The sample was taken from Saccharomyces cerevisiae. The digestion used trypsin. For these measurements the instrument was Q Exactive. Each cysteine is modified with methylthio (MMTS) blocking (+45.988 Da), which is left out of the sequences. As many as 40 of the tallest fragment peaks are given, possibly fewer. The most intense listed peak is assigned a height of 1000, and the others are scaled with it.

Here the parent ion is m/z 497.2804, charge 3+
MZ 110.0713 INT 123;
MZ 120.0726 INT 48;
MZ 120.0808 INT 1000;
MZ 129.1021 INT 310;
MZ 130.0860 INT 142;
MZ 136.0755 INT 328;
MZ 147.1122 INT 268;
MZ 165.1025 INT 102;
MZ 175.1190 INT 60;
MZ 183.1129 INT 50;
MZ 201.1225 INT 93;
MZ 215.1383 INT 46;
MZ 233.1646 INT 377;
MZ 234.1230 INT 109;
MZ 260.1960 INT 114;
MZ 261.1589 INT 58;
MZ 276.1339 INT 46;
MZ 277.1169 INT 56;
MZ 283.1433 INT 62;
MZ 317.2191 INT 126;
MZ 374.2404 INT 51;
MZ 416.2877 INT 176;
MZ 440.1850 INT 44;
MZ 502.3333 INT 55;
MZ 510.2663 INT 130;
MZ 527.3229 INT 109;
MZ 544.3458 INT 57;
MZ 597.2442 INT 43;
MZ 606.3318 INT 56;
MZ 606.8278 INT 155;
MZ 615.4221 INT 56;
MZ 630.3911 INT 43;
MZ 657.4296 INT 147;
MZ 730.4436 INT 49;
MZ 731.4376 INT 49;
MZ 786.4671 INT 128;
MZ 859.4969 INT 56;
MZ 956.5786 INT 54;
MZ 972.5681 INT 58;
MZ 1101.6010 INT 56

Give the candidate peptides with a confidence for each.
1. LFQELEDIKNLK | confident

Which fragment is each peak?
120.0808,immonium F
233.1646,a2
129.1021,y1-H2O
147.1122,y1
130.0860,y1-NH3
260.1960,y2
261.1589,b2
972.5681,y8
606.3318,y10-H2O^2
615.4221,y5
502.3333,y4
374.2404,y3
730.4436,y6
276.1339,int FQ

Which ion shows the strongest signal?
The signal at m/z 120.0808 is annotated immonium F: the immonium ion of phenylalanine.

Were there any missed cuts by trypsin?
Missed cleavages: 1; C-terminal to K9.

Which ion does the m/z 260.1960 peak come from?
Peak m/z 260.1960 -> y2: the last 2 residues (LK), charge 1+.

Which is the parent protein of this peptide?
Protein DOP1 (DOP1, Q03921), residues 468 to 479.